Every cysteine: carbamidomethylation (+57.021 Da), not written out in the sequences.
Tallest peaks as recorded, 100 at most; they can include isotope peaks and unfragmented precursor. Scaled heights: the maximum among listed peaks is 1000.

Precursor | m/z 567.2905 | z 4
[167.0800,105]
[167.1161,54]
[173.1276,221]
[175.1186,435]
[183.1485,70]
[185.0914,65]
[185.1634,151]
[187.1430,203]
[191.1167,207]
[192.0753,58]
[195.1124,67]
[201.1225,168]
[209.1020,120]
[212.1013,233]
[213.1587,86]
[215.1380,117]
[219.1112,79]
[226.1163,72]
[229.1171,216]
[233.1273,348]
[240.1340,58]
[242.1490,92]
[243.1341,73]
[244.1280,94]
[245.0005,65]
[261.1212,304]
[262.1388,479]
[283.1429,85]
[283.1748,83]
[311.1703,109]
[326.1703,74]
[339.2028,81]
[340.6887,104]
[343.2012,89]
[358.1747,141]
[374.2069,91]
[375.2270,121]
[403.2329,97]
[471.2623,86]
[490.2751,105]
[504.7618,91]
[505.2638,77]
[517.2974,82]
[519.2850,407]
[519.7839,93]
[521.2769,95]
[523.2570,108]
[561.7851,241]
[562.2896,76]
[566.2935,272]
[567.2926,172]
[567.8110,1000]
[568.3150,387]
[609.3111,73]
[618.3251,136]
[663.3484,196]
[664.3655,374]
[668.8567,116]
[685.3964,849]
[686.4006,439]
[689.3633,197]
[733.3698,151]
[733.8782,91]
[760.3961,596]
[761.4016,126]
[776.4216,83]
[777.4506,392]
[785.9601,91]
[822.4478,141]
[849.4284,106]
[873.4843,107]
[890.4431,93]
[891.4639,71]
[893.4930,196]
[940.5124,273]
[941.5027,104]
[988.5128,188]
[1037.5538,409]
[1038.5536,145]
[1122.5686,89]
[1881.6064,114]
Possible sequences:
  AGSIVEMIETLNDAHPGLKDR, very likely
Formula: C96H160N28O33S
Calculated monoisotopic mass: 2265.1423 Da
Cleavages seen: 9 of 20
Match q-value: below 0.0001
From protein: Molybdopterin synthase sulfur carrier subunit (NITMOv2_2400, A0A0K2GCY2)
Location: 24-44
Order not shown by the fragments: A1-I8, P16-D20
Explained peaks: y1 175.1186, y6 685.3964, y6++ 343.2012, y7 822.4478, y8 893.4930, y9++ 504.7618, y10 1122.5686, y10++ 561.7851, y11++ 618.3251, y12++ 668.8567, y13++ 733.3698, b4-H2O 311.1703, p++++ 567.2926, y9++ M+1 505.2638, y10++ M+1 562.2896, y6 M+1 686.4006, y13++ M+1 733.8782

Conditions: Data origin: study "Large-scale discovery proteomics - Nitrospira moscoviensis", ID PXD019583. Organism: Nitrospira moscoviensis. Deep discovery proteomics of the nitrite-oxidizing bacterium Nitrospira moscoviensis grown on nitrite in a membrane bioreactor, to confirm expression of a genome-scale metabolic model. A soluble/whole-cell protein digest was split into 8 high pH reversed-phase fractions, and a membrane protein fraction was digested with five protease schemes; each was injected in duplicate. Conditions of this sample: run type: fraction series; strain: M-1; genome: NZ_CP011801.1; material: cells; medium: NOB mineral salts medium with nitrite; setting: membrane bioreactor, steady state; extract: soluble protein fraction, high pH reversed-phase fractionated; fraction: high pH fraction 6. Digest: trypsin. The experiment used Q Exactive as its mass spectrometer.